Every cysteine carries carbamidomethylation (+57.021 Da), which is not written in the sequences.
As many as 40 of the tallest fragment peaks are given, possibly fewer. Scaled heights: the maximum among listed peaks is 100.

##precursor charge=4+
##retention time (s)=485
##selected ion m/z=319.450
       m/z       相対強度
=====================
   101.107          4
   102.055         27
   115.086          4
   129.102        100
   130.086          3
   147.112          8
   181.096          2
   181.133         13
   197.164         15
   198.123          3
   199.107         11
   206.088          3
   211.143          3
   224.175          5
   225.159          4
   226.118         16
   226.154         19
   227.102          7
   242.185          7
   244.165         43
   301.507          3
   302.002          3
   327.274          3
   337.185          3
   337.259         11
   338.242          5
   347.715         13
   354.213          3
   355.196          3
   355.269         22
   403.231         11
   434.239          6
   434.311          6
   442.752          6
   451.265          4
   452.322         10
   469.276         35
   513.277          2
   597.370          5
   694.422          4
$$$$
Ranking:
1. KLLPEPKPQPK - firm, 99%
Theoretical neutral mass: 1273.7758 Da
Backbone bonds with an ion: 8 of 10
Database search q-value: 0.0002
From protein: Titin (Ttn, A2ASS6)
Taxon: Mus musculus
Neutral mass: 1273.771 Da
Explained peaks:
* 101.11 = a1
* 102.06 = E immonium
* 129.10 = y1-18
* 130.09 = y1-17
* 147.11 = y1
* 198.12 = internal PQ-28
* 199.11 = internal PE-28
* 211.14 = internal LP
* 224.18 = b2-18
* 225.16 = b2-17
* 226.12 = internal PQ
* 226.15 = y2-18
* 227.10 = internal PE
* 242.19 = b2
* 244.17 = y2
* 327.27 = a3
* 337.26 = b3-18
* 338.24 = b3-17
* 347.72 = y6(2+)
* 354.21 = y3-18
* 355.20 = y3-17
* 355.27 = b3
* 403.23 = y7-18(2+)
* 434.31 = b4-18
* 451.27 = y4-18
* 452.32 = b4
* 469.28 = y4
* 597.37 = y5
* 694.42 = y6

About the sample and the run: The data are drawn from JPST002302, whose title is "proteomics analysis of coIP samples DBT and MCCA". Origin (species): Mus musculus. Experimental condition: genotype: wild type; treatment: anti-MCCA antibody pull-down. The peptides come from proteins digested with trypsin. The instrument in this experiment was Q Exactive; ions were fragmented by HCD.